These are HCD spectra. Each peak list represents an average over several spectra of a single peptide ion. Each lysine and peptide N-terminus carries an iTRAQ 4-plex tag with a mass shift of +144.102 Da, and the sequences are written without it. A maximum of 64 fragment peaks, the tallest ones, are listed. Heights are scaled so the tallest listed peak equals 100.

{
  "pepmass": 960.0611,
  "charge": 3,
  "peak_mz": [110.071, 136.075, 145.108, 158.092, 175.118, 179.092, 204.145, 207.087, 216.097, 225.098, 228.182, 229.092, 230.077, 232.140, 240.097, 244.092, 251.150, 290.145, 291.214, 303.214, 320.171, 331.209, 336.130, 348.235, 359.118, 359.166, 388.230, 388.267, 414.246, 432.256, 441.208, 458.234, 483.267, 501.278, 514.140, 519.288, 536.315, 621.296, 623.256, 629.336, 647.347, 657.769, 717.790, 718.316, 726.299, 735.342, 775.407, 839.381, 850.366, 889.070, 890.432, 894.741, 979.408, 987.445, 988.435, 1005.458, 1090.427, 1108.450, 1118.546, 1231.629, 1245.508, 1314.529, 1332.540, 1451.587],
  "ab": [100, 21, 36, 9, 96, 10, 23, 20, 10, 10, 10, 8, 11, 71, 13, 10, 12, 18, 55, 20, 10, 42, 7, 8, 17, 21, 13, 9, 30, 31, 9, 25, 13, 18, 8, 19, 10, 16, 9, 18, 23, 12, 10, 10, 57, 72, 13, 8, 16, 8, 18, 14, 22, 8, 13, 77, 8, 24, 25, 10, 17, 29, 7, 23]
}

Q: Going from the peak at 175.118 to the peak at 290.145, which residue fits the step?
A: For a gap of 115.027, the match is aspartate (D), with residue mass 115.027.

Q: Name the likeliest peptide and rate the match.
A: SVTSQQDDIIHS[Phospho]HEEDNYVS[Phospho]DR (prob. 99%)

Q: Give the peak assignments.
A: 110.071 -> imm. H | 136.075 -> imm. Y | 145.108 -> cleaved tag | 158.092 -> y1-NH3 | 175.118 -> y1 | 204.145 -> a1 | 216.097 -> internal-SQ | 230.077 -> internal-DN | 232.140 -> b1 | 244.092 -> internal-QD | 251.150 -> internal-IH | 290.145 -> y2 | 303.214 -> a2 | 331.209 -> b2 | 359.118 -> internal-QDD | 359.166 -> y3-H3PO4 | 414.246 -> b3-H2O | 432.256 -> b3 | 458.234 -> y4-H3PO4 | 501.278 -> b4-H2O | 519.288 -> b4 | 621.296 -> y5-H3PO4 | 623.256 -> y10-H3PO4 2+ | 629.336 -> b5-H2O | 647.347 -> b5 | 735.342 -> y6-H3PO4 | 775.407 -> b6 | 850.366 -> y7-H3PO4 | 890.432 -> b7 | 979.408 -> y8-H3PO4 | 987.445 -> b8-H2O | 988.435 -> b8-NH3 | 1005.458 -> b8 | 1108.450 -> y9-H3PO4 | 1118.546 -> b9 | 1231.629 -> b10 | 1245.508 -> y10-H3PO4